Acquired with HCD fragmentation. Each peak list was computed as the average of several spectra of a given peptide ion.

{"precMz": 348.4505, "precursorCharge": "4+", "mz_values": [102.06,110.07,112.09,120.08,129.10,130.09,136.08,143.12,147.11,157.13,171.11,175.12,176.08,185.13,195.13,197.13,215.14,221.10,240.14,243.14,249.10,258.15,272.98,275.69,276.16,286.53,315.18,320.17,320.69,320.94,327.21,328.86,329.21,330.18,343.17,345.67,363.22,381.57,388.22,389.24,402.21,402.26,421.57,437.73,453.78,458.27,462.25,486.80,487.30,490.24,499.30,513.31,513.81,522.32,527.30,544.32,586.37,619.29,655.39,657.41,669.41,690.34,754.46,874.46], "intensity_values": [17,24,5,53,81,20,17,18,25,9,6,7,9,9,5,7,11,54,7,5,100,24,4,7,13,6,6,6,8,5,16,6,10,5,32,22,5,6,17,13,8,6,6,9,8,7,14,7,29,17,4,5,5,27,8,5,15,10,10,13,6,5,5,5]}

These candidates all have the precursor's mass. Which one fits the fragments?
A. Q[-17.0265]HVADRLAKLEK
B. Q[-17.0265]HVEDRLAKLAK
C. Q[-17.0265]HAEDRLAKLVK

Choose A, Q[-17.0265]HVADRLAKLEK. Number of matched b and y ions: 14 for A, 4 for B and 3 for C.

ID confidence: 99%
Ions assigned:
mz,ion
102.06,immonium E
110.07,immonium H
112.09,immonium R-NH3
129.10,y1-H2O
130.09,y1-NH3
143.12,internal-VA-CO
147.11,y1
157.13,internal-LA-CO
171.11,internal-VA
185.13,internal-LA
195.13,y3 2+
215.14,internal-LE-CO
221.10,a2
243.14,internal-LE
249.10,b2
258.15,y2-H2O
276.16,y2
286.53,y7 3+
320.17,a3
320.69,y11 4+
320.94,y11 4+ M+1
343.17,internal-ADR
345.67,b6 2+
381.57,y10 3+
389.24,y3
402.21,b7 2+
437.73,b8 2+
486.80,y8 2+
513.31,y9-H2O 2+
513.81,y9-NH3 2+
522.32,y9 2+
690.34,b6
874.46,b8